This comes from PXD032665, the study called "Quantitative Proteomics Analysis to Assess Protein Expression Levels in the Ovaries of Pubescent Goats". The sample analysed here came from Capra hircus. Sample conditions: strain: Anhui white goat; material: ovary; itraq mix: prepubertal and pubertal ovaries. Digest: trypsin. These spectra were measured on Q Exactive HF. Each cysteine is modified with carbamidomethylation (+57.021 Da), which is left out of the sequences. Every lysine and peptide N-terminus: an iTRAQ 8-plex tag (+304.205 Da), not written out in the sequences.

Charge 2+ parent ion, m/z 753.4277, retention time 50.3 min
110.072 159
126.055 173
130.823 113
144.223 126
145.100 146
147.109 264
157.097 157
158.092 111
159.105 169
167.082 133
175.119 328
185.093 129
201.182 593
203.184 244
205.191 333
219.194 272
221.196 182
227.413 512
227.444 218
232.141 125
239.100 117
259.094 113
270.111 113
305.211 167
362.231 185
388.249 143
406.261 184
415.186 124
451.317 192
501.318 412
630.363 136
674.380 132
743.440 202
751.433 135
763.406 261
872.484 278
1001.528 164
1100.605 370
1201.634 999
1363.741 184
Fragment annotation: y1-NH3 = 158.092, y1 = 175.119, y2 = 232.141, whole tag = 305.211, b1 = 406.261, y5 = 501.318, y6 = 630.363, y7 = 743.440, b4 = 763.406, y8 = 872.484, y9 = 1001.528, y10 = 1100.605
Peptide candidates: {"TVEEIEGVLGR": 0.99}
Modifications: only the fixed ones; Chemical formula: C58[13C]7H112N17[15N]O22; Backbone bonds with an ion: 8 of 10; From protein: MCC regulator of WNT signaling pathway (MCC, A0A452G1E9); Protein's organism: Capra hircus; Neutral mass: 1504.841 Da; Order taken from the database: G7-L9